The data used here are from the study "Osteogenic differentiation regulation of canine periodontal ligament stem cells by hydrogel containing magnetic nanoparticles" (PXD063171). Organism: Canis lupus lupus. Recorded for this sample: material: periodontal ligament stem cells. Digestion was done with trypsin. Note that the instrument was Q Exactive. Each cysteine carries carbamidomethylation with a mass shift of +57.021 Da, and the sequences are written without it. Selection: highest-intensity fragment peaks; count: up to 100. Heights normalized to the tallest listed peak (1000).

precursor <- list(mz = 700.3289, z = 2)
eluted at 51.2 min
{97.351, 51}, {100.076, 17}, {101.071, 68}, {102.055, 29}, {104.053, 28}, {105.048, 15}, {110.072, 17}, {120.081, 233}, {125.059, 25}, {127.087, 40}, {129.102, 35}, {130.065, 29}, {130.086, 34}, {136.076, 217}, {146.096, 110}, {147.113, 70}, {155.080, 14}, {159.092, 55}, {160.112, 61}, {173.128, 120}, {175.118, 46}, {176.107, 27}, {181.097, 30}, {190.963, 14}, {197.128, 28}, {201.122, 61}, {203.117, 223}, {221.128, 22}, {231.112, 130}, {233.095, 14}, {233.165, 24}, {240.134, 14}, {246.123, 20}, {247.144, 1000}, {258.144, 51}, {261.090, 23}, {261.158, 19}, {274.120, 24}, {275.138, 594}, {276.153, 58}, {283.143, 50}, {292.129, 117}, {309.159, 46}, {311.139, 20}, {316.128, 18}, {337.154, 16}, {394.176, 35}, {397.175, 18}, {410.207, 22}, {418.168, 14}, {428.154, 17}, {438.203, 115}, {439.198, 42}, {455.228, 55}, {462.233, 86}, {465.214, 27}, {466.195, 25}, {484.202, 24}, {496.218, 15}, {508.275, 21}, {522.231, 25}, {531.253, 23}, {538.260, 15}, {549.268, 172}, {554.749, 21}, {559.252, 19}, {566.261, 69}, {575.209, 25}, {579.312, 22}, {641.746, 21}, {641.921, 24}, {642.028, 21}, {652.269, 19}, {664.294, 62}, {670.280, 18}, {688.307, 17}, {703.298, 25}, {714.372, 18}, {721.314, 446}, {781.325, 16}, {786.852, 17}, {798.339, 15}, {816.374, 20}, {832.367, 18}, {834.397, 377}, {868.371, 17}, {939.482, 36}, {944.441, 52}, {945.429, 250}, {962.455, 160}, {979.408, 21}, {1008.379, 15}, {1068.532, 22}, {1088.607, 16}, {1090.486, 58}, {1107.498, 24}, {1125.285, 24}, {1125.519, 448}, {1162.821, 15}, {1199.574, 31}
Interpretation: [Delta:H(2)C(2)]-TFYQIGDSWEK, probability 75%
Fragment assignments:
* 100.08 = a1+
* 101.07 = imm(Q)
* 102.06 = imm(E)
* 120.08 = imm(F)
* 129.10 = y1-H2O+
* 130.09 = y1-NH3+
* 136.08 = imm(Y)
* 147.11 = y1+
* 159.09 = imm(W)
* 246.12 = SW-CO internal
* 247.14 = a2+
* 258.14 = y2-H2O+
* 274.12 = SW internal
* 275.14 = b2+
* 276.15 = y2+
* 283.14 = FY-CO internal
* 292.13 = YQ internal
* 311.14 = FY internal
* 316.13 = WE internal
* 410.21 = a3+
* 438.20 = b3+
* 439.20 = FYQ internal
* 462.23 = y3+
* 531.25 = y4-H2O+
* 549.27 = y4+
* 554.75 = y9-NH3++
* 566.26 = b4+
* 664.29 = y5+
* 703.30 = y6-H2O+
* 721.31 = y6+
* 834.40 = y7+
* 944.44 = y8-H2O+
* 945.43 = y8-NH3+
* 962.46 = y8+
* 1125.52 = y9+